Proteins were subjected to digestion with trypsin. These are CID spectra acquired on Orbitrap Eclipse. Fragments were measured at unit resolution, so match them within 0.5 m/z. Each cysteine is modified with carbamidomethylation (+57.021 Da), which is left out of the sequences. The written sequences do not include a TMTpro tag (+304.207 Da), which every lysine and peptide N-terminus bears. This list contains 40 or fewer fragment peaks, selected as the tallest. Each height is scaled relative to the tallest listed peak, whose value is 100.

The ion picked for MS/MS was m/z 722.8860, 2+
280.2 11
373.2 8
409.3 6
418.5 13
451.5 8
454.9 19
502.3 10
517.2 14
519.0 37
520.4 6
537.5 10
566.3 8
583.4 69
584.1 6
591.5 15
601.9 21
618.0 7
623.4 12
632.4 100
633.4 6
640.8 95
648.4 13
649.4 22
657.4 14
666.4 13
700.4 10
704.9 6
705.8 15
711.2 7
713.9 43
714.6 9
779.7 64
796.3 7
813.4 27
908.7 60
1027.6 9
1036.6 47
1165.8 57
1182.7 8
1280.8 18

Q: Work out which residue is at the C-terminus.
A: Phenylalanine, F.

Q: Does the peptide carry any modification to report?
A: No, none.

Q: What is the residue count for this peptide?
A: A total of 9 residues.

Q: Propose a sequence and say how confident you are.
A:
#1 LTIFEQENF	high

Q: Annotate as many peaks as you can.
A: b3 (632.4), b4 (779.7), b5 (908.7), b7 (1165.8), b6 (1036.6), p-H2O 2+ (713.9), y6 (813.4), y5-NH3 (649.4), b1 (418.5), y5-H2O (648.4), y5 (666.4), y2 (280.2), y4 (537.5), y8 (1027.6), y6-NH3 (796.3), y4-NH3 (520.4), b3 13C (633.4), y3 (409.3)

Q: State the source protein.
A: Beta-crystallin A4 (Cryba4, Q9JJV0), residues 107 to 115.

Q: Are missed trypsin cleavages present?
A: No site was missed.

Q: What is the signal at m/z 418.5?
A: At m/z 418.5 the ion is b1, which denotes the first residue (L), charge 1+.